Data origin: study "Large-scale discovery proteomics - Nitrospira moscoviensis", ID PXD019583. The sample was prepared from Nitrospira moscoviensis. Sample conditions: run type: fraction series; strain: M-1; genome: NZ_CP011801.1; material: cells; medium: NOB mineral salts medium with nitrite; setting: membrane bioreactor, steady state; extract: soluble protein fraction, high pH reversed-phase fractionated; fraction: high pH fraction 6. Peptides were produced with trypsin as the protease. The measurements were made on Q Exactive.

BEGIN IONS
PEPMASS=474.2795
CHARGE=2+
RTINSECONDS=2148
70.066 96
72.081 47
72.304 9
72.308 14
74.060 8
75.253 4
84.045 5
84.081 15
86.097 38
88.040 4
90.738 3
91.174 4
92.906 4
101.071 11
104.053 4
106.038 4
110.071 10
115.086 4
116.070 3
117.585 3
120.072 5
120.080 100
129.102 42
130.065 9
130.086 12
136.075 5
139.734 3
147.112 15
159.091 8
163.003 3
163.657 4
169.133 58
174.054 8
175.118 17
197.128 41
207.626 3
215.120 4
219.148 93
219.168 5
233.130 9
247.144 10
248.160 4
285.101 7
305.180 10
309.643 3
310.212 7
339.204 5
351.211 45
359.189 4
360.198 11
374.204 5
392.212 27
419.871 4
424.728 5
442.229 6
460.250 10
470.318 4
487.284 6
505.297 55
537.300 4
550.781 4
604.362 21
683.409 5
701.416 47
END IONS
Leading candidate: FVPVISGTK - 99%
Modified residues: none | Monoisotopic mass: 946.5488 Da | Precursor error: -4.6 ppm | Intensity explained: 78% | Cleavages seen: 7 of 8 | Species: Nitrospira moscoviensis | Measured neutral mass: 946.544 Da | Order not fixed by the main ion series: F1-V2
Peaks accounted for: 147.112: y1 | 248.160: y2 | 305.180: y3 | 392.212: y4 | 505.297: y5 | 604.362: y6 | 701.416: y7 | 351.211: y7^2 | 247.144: b2 | 129.102: y1-18 | 130.086: y1-17 | 374.204: y4-18 | 487.284: y5-18 | 683.409: y7-18 | 219.148: a2 | 169.133: int. VP-28 | 197.128: int. VP | 310.212: int. PVI | 359.189: int. ISGT | 70.066: imm. P | 72.081: imm. V | 74.060: imm. T | 84.081: imm. K-17 | 86.097: imm. L/I | 120.080: imm. F